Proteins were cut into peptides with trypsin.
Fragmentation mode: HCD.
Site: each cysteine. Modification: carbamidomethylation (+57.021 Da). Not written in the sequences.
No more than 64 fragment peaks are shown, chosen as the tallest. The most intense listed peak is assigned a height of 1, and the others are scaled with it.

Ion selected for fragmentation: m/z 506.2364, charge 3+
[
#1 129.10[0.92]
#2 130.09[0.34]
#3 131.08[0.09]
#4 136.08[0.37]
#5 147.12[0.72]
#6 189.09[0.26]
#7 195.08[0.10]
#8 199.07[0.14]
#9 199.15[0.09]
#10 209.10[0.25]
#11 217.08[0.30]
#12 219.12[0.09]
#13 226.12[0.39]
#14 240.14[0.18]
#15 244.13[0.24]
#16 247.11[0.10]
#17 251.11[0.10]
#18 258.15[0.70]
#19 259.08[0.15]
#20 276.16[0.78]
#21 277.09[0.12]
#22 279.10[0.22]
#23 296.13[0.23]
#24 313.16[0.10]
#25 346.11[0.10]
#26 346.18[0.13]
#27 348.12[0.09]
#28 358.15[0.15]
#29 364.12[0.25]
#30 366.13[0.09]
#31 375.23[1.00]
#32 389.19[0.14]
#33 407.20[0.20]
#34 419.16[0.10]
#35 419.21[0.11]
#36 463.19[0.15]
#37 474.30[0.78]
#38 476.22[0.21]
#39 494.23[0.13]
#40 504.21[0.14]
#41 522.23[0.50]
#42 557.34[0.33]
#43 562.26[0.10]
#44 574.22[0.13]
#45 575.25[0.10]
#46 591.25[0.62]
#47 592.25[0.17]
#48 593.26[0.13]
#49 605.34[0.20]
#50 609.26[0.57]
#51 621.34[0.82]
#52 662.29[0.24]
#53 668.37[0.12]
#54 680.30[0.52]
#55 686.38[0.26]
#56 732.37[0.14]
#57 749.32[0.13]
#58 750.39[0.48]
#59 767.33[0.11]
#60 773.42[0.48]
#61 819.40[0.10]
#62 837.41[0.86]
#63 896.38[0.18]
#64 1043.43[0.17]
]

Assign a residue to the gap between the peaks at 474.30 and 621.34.
Peak-to-peak difference 147.04; matches methionine (M) with oxidation, residue mass 147.04.

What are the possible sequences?
DKYDSASEM[+15.9949]VVEK
Match confidence: 99%
Alternatives: n/a

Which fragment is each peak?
[(147.12, "y1+"), (276.16, "y2+"), (375.23, "y3+"), (474.30, "y4+"), (621.34, "y5+"), (750.39, "y6+"), (837.41, "y7+"), (419.21, "y7++"), (244.13, "b2+"), (407.20, "b3+"), (522.23, "b4+"), (609.26, "b5+"), (680.30, "b6+"), (767.33, "b7+"), (896.38, "b8+"), (129.10, "y1-H2O+"), (130.09, "y1-NH3+"), (258.15, "y2-H2O+"), (557.34, "y5-CH4SO+"), (686.38, "y6-CH4SO+"), (732.37, "y6-H2O+"), (773.42, "y7-CH4SO+"), (819.40, "y7-H2O+"), (226.12, "b2-H2O+"), (389.19, "b3-H2O+"), (504.21, "b4-H2O+"), (591.25, "b5-H2O+"), (296.13, "b5-H2O++"), (662.29, "b6-H2O+"), (749.32, "b7-H2O+"), (494.23, "a4+"), (189.09, "int(SE-CO)"), (199.07, "int(SE-H2O)"), (199.15, "int(VV)"), (217.08, "int(SE)"), (219.12, "int(M[+15.9949]V-CO)"), (247.11, "int(M[+15.9949]V)"), (251.11, "int(YD-CO)"), (259.08, "int(EM[+15.9949]-H2O)"), (277.09, "int(EM[+15.9949])"), (279.10, "int(YD)"), (346.11, "int(SEM[+15.9949]-H2O)"), (346.18, "int(M[+15.9949]VV)"), (348.12, "int(YDS-H2O)"), (364.12, "int(SEM[+15.9949])"), (366.13, "int(YDS)"), (463.19, "int(SEM[+15.9949]V)"), (136.08, "Y immonium")]

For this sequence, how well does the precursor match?
The m/z calculates to 506.2327, so the error is +7.3 ppm.

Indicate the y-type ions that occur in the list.
y1, y2, y3, y4, y5, y6 and y7.